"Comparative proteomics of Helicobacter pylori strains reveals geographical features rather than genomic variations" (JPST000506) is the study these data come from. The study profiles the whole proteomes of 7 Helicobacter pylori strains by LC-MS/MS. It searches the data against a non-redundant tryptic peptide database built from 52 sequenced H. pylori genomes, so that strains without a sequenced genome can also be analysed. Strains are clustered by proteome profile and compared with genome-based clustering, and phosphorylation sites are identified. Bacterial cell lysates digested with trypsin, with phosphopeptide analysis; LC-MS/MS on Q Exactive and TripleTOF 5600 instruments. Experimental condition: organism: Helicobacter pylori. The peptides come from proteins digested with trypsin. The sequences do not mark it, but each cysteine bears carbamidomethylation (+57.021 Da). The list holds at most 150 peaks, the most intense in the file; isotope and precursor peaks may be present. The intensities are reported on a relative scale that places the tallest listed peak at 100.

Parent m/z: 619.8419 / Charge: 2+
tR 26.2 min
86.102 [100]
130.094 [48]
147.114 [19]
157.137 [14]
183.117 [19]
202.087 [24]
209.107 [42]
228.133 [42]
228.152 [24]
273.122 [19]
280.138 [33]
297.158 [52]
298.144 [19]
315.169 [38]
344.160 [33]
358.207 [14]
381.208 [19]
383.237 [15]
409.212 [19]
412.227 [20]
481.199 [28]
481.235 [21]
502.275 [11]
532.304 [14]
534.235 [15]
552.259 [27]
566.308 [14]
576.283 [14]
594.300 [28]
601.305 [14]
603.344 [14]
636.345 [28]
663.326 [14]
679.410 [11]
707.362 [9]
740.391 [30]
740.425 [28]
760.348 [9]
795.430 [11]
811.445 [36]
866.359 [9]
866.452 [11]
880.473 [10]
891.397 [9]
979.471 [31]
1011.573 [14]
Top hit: INSLAHASNAIK
Confidence: 99%
Elemental formula: C53H91N17O17
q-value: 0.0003
Species: Helicobacter pylori
Assigned peaks: {"147.114": "y1", "532.304": "y5", "603.344": "y6", "740.391": "y7", "811.445": "y8", "1011.573": "y10", "228.133": "b2", "315.169": "b3", "636.345": "b6", "297.158": "b3-H2O", "298.144": "b3-NH3", "481.235": "b10-H2O^2+", "280.138": "int AHA"}